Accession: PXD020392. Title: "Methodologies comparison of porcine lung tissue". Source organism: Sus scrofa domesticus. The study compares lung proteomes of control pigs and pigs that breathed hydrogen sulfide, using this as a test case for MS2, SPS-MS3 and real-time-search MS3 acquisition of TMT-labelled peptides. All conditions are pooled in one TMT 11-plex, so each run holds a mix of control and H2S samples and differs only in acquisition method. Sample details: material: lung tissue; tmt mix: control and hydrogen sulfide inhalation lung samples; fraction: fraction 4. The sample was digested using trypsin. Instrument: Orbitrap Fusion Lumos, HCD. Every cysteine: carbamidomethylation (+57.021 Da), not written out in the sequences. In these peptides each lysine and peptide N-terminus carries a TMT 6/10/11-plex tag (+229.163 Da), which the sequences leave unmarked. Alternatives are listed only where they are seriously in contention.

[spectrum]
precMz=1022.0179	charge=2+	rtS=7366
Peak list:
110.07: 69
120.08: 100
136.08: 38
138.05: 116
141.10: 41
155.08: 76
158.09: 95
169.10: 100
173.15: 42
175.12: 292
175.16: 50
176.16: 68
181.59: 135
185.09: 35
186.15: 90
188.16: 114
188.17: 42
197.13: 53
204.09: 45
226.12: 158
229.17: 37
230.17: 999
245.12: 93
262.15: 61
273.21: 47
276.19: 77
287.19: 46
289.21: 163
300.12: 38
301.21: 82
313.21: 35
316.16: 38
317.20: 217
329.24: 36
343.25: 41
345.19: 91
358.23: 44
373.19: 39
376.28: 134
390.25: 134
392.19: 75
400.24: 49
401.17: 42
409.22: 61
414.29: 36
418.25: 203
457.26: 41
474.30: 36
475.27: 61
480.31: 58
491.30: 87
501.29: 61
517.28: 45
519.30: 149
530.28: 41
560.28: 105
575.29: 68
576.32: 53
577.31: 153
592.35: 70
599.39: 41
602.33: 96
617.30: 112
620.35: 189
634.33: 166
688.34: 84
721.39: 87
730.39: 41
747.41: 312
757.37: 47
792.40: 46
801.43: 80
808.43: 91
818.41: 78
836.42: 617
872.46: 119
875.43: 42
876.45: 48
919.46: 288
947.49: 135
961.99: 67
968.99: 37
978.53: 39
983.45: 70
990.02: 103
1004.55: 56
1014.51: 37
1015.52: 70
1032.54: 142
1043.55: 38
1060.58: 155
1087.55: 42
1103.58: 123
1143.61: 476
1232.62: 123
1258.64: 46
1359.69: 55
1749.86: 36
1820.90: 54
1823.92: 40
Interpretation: STTTTDM[Oxidation]IAELGPAFSR, probability 99%
Modifications: oxidation on M7; Elemental formula: C84[13C]4H144N21[15N]O31S; Theoretical neutral mass: 2042.0193 Da; Precursor mass error: +0.9 ppm; Intensity explained: 70%; Backbone bonds with an ion: 15 of 16; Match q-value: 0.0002; Order taken from the database: P13-A14
Peak identities: 175.12 = y1 +R, 262.15 = y2 +S, 409.22 = y3 +F, 577.31 = y5 +PA, 634.33 = y6 +G, 747.41 = y7 +L, 876.45 = y8 +E, 947.49 = y9 +A, 1060.58 = y10 +I, 317.20 = b1 +S, 418.25 = b2 +T, 519.30 = b3 +T, 620.35 = b4 +T, 721.39 = b5 +T, 836.42 = b6 +D, 983.45 = b7 +M[Oxidation], 158.09 = y1-NH3, 245.12 = y2-NH3, 392.19 = y3-NH3, 560.28 = y5-NH3, 617.30 = y6-NH3, 730.39 = y7-NH3, 1043.55 = y10-NH3, 1143.61 = y11-CH4SO, 1258.64 = y12-CH4SO, 1359.69 = y13-CH4SO, 400.24 = b2-H2O, 501.29 = b3-H2O, 602.33 = b4-H2O, 818.41 = b6-H2O, 919.46 = b7-CH4SO, 1032.54 = b8-CH4SO, 1103.58 = b9-CH4SO, 1232.62 = b10-CH4SO, 289.21 = a1, 390.25 = a2, 491.30 = a3, 592.35 = a4, 808.43 = a6, 990.02 = precursor-CH4SO²⁺, 141.10 = int. PA-CO, 155.08 = int. GP, 169.10 = int. PA, 226.12 = int. GPA, 316.16 = int. PAF, 373.19 = int. GPAF, 120.08 = imm F, 230.17 = tag ion